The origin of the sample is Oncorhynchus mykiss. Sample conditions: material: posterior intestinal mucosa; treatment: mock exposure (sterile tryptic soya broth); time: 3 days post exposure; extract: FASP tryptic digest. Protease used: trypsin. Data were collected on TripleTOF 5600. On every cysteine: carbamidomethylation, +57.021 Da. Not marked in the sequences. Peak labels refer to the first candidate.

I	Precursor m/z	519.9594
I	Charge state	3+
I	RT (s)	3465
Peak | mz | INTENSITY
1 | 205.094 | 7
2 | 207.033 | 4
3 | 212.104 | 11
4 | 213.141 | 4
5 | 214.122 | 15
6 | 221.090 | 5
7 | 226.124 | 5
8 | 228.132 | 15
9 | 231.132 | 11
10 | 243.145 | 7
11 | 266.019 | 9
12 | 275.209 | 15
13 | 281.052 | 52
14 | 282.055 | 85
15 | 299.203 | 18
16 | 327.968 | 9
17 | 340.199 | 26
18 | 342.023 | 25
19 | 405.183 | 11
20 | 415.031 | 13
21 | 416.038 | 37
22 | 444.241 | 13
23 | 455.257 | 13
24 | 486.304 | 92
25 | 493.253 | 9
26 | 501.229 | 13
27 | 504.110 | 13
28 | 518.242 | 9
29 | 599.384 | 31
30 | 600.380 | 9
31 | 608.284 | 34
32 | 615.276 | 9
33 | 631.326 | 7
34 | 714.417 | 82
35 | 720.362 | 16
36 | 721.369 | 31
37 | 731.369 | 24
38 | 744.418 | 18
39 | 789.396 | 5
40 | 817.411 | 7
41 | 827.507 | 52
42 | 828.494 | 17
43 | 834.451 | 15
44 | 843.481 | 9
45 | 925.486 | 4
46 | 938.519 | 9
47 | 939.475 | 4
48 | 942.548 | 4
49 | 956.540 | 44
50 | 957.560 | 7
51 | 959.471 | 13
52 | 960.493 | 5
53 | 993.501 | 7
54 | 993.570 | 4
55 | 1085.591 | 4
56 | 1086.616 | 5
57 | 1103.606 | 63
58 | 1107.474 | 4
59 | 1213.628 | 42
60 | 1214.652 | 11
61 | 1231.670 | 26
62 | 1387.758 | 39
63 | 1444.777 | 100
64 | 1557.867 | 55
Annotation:
212.10 internal-PN
228.13 b3
243.15 internal-NK
275.21 y2
340.20 internal-PNK
455.26 b5
486.30 y4
599.38 y5
714.42 y6
731.37 b7
827.51 y7
938.52 y8-H2O
956.54 y8
959.47 b9
1085.59 y9-H2O
1103.61 y9
1214.65 y10-NH3
1231.67 y10
1387.76 y12
1444.78 y13
1557.87 precursor
Call: LGGVQFEIDLPNKK (prob. 0.99)
Error: +0.1 ppm
Cleavages seen: 11 of 13